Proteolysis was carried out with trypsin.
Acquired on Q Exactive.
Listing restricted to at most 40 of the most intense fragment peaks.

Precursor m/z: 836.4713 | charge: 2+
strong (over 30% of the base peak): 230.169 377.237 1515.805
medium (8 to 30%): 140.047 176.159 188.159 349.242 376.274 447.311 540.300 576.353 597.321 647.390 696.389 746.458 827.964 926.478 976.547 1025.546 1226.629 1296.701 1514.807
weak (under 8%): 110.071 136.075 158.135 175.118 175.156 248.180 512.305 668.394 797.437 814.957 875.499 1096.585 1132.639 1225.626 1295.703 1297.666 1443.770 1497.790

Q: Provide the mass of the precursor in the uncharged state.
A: 1670.928 Da, from (m/z − 1.00728) × 2.

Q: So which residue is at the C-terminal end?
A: Lysine, K.

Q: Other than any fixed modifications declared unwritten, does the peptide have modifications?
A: Yes. What should be reported: a TMT 6/10/11-plex tag on the N-terminus and a TMT 6/10/11-plex tag on K11.

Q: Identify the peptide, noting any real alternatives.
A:
1. [+229.1629]-FYGVTEVAEAK[+229.1629] (0.99)

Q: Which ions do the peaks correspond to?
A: y1 = 376.274 | y2 = 447.311 | y3 = 576.353 | y4 = 647.390 | y5 = 746.458 | y6 = 875.499 | y7 = 976.547 | y9 = 1132.639 | y10 = 1295.703 | b1 = 377.237 | b2 = 540.300 | b3 = 597.321 | b4 = 696.389 | b5 = 797.437 | b6 = 926.478 | b7 = 1025.546 | b8 = 1096.585 | b9 = 1225.626 | a1 = 349.242 | a2 = 512.305 | a4 = 668.394 | Y immonium = 136.075 | cleaved tag = 230.169

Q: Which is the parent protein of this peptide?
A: PID domain-containing protein (NEMVEDRAFT_v1g80887, A7RG70), residues 1 to 11.

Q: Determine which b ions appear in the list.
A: b1, b2, b3, b4, b5, b6, b7, b8 and b9.

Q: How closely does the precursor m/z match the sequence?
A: That is an error of -0.3 ppm, since the calculated m/z is 836.4715.

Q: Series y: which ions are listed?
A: y1, y2, y3, y4, y5, y6, y7, y9 and y10.